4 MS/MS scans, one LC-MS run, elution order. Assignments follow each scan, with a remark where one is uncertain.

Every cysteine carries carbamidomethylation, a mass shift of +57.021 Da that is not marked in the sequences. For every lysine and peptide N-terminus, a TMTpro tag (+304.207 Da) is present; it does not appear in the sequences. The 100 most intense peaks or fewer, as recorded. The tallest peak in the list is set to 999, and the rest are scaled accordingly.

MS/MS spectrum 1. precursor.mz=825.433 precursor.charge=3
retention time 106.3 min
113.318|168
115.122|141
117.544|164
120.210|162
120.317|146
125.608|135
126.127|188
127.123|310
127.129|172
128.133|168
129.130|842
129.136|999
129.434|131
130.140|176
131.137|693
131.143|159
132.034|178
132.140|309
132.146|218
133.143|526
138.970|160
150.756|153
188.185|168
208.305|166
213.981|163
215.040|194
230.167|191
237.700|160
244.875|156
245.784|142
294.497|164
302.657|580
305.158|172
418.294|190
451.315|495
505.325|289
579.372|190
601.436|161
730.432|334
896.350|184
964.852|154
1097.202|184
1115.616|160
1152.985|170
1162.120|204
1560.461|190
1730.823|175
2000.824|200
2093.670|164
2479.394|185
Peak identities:
451.315 y1
579.372 y2
418.294 b1
505.325 b2
730.432 b4
126.127 reporter ion
127.123 reporter ion
127.129 reporter ion
128.133 reporter ion
129.130 reporter ion
129.136 reporter ion
130.140 reporter ion
131.137 reporter ion
131.143 reporter ion
132.140 reporter ion
132.146 reporter ion
133.143 reporter ion
Top hit: ISPQIQLSGQTEQT[Phospho]QK
How sure: about even, 50%
Other contenders: ISPQIQLS[Phospho]GQTEQTQK [less likely, 25%]; ISPQIQLSGQT[Phospho]EQTQK [less likely, 15%]
Too few site-determining ions to place the modification firmly.
Precursor neutral mass: 2473.277 Da

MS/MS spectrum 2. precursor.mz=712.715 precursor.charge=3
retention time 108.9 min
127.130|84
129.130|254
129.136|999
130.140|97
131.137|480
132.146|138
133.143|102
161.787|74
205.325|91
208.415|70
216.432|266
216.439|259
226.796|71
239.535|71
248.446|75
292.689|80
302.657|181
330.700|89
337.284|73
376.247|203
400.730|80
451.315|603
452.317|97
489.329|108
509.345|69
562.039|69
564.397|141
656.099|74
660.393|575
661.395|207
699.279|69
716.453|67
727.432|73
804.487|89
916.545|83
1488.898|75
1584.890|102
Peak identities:
451.315 y1
564.397 y2
376.247 b1
489.329 b2
660.393 b5
127.130 reporter ion
129.130 reporter ion
129.136 reporter ion
130.140 reporter ion
131.137 reporter ion
132.146 reporter ion
133.143 reporter ion
452.317 y1 13C
661.395 b5 13C
Top hit: AIGGGLS[Phospho]SVGGGSSTIK
How sure: less likely, 35%
Other contenders: AIGGGLSS[Phospho]VGGGSSTIK [less likely, 20%]; AIGGGLSSVGGGS[Phospho]STIK [less likely, 15%]; AIGGGLSSVGGGSS[Phospho]TIK [less likely, 10%]
Too few site-determining ions to place the modification firmly.
Precursor neutral mass: 2135.123 Da

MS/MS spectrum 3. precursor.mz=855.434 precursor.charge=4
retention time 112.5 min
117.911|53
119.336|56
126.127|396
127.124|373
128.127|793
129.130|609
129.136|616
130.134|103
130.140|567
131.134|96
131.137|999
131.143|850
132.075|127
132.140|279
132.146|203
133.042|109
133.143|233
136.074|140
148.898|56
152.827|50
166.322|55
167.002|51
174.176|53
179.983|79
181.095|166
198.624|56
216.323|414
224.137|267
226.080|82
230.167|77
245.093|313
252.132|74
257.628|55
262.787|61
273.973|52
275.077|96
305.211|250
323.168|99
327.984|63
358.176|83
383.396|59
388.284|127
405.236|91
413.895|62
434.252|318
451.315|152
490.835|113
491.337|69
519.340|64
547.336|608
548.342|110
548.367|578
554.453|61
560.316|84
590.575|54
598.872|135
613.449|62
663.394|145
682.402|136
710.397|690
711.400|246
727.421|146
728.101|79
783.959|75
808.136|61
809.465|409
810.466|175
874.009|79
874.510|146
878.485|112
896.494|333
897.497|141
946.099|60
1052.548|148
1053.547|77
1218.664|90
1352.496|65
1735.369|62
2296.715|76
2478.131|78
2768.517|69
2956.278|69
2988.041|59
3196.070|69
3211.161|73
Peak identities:
451.315 y1
548.367 y2
490.835 y3 2+
598.872 y5 2+
663.394 y6 2+
727.421 y7 2+
783.959 y8 2+
434.252 b1
547.336 b2
710.397 b3
809.465 b4
896.494 b5
878.485 b5-H2O
1052.548 b7-H3PO4
519.340 a2
682.402 a3
245.093 internal PM[Oxidation]
275.077 internal NC
358.176 internal PM[Oxidation]L
133.042 imm C(cam)
136.074 imm Y
305.211 intact tag
126.127 reporter ion
127.124 reporter ion
128.127 reporter ion
129.130 reporter ion
129.136 reporter ion
130.134 reporter ion
130.140 reporter ion
131.134 reporter ion
131.137 reporter ion
131.143 reporter ion
132.140 reporter ion
132.146 reporter ion
133.143 reporter ion
491.337 y3 2+ 13C
548.342 b2 13C
711.400 b3 13C
810.466 b4 13C
897.497 b5 13C
1053.547 b7-H3PO4 13C
Top hit: ELYVSSS[Phospho]LANCPM[Oxidation]LQESEKPK
How sure: more likely than not, 70%
Other contenders: ELYVSS[Phospho]SLANCPM[Oxidation]LQESEKPK [less likely, 25%]
Too few site-determining ions to place the modification firmly.
Precursor neutral mass: 3417.707 Da

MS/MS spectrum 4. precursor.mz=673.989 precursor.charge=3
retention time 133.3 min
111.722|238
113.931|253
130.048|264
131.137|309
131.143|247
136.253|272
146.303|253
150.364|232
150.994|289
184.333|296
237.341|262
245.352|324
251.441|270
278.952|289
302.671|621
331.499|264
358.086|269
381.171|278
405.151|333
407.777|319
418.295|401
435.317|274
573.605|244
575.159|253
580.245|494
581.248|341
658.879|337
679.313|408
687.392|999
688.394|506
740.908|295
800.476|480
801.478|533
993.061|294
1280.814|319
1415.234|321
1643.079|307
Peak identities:
580.245 y5
679.313 y6
418.295 b1
405.151 y3-NH3
687.392 b4-H3PO4
800.476 b5-H3PO4
131.137 reporter ion
131.143 reporter ion
581.248 y5 13C
688.394 b4-H3PO4 13C
Top hit: IAS[Phospho]ELVNETVSACSR
How sure: highly likely, 90%
Mods: phosphorylation on S3
Chemical formula: C74[13C]7H140N21[15N]2O32PS
Calculated monoisotopic mass: 2018.9669 Da
Backbone bonds with an ion: 3 of 14
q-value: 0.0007
Precursor neutral mass: 2018.945 Da

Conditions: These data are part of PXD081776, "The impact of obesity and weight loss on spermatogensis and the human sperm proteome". The sample material stems from Homo sapiens. Digestion: trypsin. Instrument used: Q Exactive. Fragmentation used: HCD.